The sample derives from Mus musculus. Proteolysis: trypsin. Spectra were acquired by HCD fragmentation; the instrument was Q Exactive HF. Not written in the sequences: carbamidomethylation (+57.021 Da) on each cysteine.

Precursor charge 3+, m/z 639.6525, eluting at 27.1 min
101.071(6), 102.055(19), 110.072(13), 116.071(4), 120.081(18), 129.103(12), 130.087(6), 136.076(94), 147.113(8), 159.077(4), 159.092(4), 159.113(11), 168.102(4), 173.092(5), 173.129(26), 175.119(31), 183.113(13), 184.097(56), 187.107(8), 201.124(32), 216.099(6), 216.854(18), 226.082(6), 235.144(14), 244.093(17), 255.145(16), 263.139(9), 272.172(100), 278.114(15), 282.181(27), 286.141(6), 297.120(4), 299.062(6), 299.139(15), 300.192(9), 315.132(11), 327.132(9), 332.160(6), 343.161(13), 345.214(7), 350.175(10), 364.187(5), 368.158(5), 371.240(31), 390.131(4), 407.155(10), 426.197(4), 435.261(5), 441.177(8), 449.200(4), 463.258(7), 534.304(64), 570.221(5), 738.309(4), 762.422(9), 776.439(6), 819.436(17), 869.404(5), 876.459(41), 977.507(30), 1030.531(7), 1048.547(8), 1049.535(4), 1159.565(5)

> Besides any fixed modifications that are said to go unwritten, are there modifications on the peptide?
Yes, this peptide has succinylation on K12.

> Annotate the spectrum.
102.055 imm. E; 136.076 imm. Y; 159.077 internal TG; 159.113 internal SV-28; 173.092 internal AT; 173.129 a2; 175.119 y1; 183.113 b2-18; 187.107 internal SV; 201.124 b2; 216.099 internal TGG; 226.082 internal NE-18; 235.144 internal VY-28; 244.093 internal NE; 255.145 y2-17; 263.139 internal VY; 272.172 y2; 278.114 internal YN; 282.181 b3-18; 286.141 internal GK[+100.0160]; 297.120 internal NEA-18; 299.139 internal YY-28; 300.192 b3; 315.132 internal NEA; 327.132 internal YY; 343.161 internal GGK[+100.0160]; 371.240 y3; 407.155 internal YNE; 435.261 a4; 441.177 internal YYN; 449.200 internal GK[+100.0160]Y; 463.258 b4; 534.304 y4; 570.221 internal YYNE; 762.422 y5; 819.436 y6; 869.404 b7; 876.459 y7; 977.507 y8; 1030.531 y9-18; 1048.547 y9; 1159.565 y10-18

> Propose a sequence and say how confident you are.
- ISVYYNEATGGK[+100.0160]YVPR, probability 0.99